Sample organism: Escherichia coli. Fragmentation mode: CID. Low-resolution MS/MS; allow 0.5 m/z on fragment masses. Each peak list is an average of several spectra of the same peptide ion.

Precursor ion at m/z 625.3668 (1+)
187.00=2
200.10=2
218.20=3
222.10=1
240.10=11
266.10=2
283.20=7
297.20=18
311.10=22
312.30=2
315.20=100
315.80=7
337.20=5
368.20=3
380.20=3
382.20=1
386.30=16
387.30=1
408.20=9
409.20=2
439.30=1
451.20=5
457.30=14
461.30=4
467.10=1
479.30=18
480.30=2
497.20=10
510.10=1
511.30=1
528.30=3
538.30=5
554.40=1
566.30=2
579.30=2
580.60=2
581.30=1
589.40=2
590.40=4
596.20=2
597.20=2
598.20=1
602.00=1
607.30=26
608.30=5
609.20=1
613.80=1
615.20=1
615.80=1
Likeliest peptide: PAAAPAK
Confidence in the match: almost certain, 99%
From protein: Dihydrolipoyllysine-residue acetyltransferase component of pyruvate dehydrogenase complex (aceF, P06959)
Annotated peaks: 315.20 (y(3)), 386.30 (y(4)), 457.30 (y(5)), 528.30 (y(6)), 240.10 (b(3)), 311.10 (b(4)), 408.20 (b(5)), 479.30 (b(6)), 297.20 (y(3)-H2O), 607.30 (precursor-H2O), 387.30 (y(4) isotope), 409.20 (b(5) isotope), 480.30 (b(6) isotope)